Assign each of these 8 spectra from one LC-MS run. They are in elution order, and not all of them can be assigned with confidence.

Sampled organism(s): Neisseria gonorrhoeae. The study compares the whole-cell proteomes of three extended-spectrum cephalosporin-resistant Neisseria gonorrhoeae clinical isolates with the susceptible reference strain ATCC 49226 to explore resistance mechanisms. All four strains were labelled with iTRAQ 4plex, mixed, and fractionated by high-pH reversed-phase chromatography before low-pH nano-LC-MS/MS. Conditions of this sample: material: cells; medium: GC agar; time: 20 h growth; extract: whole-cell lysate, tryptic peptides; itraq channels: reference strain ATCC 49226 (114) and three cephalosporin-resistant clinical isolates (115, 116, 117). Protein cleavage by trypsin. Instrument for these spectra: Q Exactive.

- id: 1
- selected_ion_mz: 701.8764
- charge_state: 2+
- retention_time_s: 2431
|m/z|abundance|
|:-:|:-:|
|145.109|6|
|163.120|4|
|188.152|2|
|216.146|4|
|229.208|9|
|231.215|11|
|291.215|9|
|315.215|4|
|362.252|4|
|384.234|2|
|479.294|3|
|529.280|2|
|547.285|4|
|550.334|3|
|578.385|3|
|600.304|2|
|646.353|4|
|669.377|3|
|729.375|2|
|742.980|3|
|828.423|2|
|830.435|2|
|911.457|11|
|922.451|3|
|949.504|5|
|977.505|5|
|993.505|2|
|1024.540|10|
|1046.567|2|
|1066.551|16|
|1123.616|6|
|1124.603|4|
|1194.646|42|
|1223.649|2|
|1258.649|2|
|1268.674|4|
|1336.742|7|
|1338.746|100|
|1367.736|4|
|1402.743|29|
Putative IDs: {"(itraq4)-AVLM(ox)VESEAK(itraq4) plus a sodium ion in place of a proton (+21.982 Da), site not determined": 0.40}
Fragment assignments: precursor 1402.743; y7-CH4SO 911.457; y8-CH4SO 1024.540; y1 291.215; cleaved tag 145.109; y9-CH4SO 1123.616; b8-CH4SO 977.505; b1 216.146; b2 315.215; y2 362.252; a1 188.152; y6 828.423; y4 600.304

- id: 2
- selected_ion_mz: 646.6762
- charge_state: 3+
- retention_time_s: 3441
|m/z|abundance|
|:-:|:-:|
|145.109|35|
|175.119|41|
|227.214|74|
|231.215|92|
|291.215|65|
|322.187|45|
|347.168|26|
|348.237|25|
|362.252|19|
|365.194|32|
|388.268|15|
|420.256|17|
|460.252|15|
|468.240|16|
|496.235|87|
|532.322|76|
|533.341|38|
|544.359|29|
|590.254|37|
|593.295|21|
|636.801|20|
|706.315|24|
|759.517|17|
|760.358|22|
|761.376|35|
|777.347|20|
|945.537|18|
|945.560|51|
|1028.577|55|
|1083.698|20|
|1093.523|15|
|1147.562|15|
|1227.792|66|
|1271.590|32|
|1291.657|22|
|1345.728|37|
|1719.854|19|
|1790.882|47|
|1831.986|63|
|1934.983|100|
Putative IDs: {"(itraq4)-AGSDDVWDK(itraq4)AEQGLR isolated at M+3": 0.35}
Fragment assignments: precursor 1934.983; y7 945.560; y1 175.119; y10 1345.728; b5 590.254; cleaved tag 145.109; y14 1719.854

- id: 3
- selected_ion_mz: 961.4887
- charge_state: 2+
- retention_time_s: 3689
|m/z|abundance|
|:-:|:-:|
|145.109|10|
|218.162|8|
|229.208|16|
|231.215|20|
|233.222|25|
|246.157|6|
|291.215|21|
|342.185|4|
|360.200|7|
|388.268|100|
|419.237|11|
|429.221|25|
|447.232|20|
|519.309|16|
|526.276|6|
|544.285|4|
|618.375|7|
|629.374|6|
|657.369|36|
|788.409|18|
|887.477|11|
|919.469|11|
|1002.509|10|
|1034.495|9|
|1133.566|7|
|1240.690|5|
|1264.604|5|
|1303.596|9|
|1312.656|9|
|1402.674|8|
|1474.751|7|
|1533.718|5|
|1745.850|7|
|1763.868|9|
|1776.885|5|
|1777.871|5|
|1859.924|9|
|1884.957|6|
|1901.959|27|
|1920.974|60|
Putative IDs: {"(itraq4)-TNSPIMVDGEDVMPK(itraq4) isolated at M+1": 0.99}
Mods: an iTRAQ 4-plex tag on the N-terminus and an iTRAQ 4-plex tag on K15; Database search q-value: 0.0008
Fragment assignments: y2 388.268; precursor 1920.974; b5 657.369; b3-H2O 429.221; y1 291.215; b3 447.232; b6 788.409; y3 519.309; y7 919.469; b7 887.477; a3 419.237; b8 1002.509; cleaved tag 145.109; b11 1303.596; y8 1034.495; a1 218.162; b12 1402.674; b2 360.200; y4 618.375; y12 1474.751; y9 1133.566; a5 629.374; b1 246.157; b4-H2O 526.276; b13 1533.718; y10 1264.604; internal PIM 342.185; b4 544.285

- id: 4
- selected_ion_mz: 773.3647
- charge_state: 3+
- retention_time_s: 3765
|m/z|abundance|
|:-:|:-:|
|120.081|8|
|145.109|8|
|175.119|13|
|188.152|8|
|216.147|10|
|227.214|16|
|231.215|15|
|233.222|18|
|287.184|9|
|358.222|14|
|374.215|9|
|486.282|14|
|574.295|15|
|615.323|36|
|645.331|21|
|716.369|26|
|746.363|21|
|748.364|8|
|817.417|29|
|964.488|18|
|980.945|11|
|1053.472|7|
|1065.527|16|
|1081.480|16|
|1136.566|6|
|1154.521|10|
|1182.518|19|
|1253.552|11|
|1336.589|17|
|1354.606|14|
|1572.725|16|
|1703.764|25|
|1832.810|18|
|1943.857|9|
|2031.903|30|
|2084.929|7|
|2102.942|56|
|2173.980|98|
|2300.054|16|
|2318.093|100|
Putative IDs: {"(itraq4)-AAAQEMPSETATFTAAAEQAR + a sodium ion in place of a proton (+21.982 Da) (site open)": 0.90}
Fragment assignments: precursor 2318.093; y20 2102.942; b5 615.323; y19 2031.903; y8 817.417; y7 716.369; y16 1703.764; y6 645.331; b6 746.363; b10 1182.518; y17 1832.810; y9 964.488; b12-H2O 1336.589; y15 1572.725; b9 1081.480; y10 1065.527; y5 574.295; b4 486.282; b3 358.222; b12 1354.606; y1 175.119; y18^2+ 980.945; b11 1253.552; b1 216.147; a10 1154.521; y3 374.215; y18-NH3 1943.857; b2 287.184; Imm-F 120.081; cleaved tag 145.109; a1 188.152; a9 1053.472; y20-H2O 2084.929; y11 1136.566

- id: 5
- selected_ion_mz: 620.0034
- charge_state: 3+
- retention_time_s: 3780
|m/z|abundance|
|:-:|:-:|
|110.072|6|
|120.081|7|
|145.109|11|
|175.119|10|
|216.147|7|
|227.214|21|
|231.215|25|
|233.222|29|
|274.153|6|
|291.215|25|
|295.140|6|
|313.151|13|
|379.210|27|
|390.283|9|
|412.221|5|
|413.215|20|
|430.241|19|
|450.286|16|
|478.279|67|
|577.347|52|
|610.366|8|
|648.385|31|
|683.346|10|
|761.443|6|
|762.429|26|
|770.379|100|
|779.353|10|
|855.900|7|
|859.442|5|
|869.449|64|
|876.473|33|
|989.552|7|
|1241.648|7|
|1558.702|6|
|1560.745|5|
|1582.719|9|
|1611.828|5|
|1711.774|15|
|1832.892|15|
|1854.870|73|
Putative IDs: {"(itraq4)-AYVVANNLVSN(-nh3)GVPASR": 0.70}
Fragment assignments: y8 770.379; b3 478.279; y9 869.449; b4 577.347; b7 876.473; b5 648.385; b2 379.210; b6 762.429; y4-NH3 413.215; y4 430.241; a3 450.286; cleaved tag 145.109; y7 683.346; y1 175.119; b1 216.147; b8 989.552; b7-NH3 859.442

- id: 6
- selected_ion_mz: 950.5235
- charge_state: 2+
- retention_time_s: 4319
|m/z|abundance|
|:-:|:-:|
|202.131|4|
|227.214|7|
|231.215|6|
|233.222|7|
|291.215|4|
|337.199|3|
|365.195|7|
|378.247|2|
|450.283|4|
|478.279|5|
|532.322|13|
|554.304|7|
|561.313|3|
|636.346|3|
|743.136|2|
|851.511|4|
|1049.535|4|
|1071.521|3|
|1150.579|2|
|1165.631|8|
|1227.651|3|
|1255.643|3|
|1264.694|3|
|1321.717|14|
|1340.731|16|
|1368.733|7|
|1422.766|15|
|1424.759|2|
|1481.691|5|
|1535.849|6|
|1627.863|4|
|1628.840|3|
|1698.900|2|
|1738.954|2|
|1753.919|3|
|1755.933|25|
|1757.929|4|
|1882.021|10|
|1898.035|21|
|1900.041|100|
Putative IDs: {"(itraq4)-GYLTGVNAEIALPGSK(itraq4) plus a sodium ion in place of a proton (+21.982 Da), site not determined": 0.90}
Fragment assignments: precursor 1900.041; a12 1340.731; y13 1422.766; y12 1321.717; y4 532.322; y10 1165.631; b2 365.195; b12 1368.733; y14 1535.849; b3 478.279; b1 202.131; a3 450.283; y1 291.215; y11 1264.694; b9 1071.521; a11 1227.651; b5 636.346; a2 337.199; b4-H2O 561.313; b11 1255.643; y15 1698.900; y2 378.247

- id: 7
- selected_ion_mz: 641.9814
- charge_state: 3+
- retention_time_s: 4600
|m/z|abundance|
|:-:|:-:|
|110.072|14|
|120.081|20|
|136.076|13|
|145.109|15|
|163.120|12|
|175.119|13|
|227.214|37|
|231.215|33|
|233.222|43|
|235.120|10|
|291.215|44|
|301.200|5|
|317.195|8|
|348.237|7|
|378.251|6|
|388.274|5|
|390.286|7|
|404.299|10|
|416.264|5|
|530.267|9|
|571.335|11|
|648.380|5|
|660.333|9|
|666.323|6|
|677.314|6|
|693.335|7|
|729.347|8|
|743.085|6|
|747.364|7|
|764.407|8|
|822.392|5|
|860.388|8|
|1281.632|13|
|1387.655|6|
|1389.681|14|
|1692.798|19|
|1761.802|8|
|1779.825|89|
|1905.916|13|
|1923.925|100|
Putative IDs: no peptide assigned

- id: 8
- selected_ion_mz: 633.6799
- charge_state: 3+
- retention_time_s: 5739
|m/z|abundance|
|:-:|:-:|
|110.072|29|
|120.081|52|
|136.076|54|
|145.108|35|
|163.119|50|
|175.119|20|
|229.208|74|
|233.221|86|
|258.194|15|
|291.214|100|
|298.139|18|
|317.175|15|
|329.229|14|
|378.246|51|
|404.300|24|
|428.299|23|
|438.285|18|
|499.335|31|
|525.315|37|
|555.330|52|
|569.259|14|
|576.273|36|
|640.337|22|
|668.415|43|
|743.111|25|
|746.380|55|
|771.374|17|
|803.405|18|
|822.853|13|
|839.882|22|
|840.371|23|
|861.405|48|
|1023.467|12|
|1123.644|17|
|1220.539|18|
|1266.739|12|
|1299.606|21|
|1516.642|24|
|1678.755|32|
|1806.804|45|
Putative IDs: {"(itraq4)-IPAEIIGSIN(deam)GIAENSR": 0.90}
Mods: an iTRAQ 4-plex tag on the N-terminus and deamidation on N10; Precursor mass error: -2.7 ppm; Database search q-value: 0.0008
Fragment assignments: y7 746.380; b4 555.330; y8 861.405; b5 668.415; y5 576.273; cleaved tag 145.108; y1 175.119; internal PAE 298.139; b1 258.194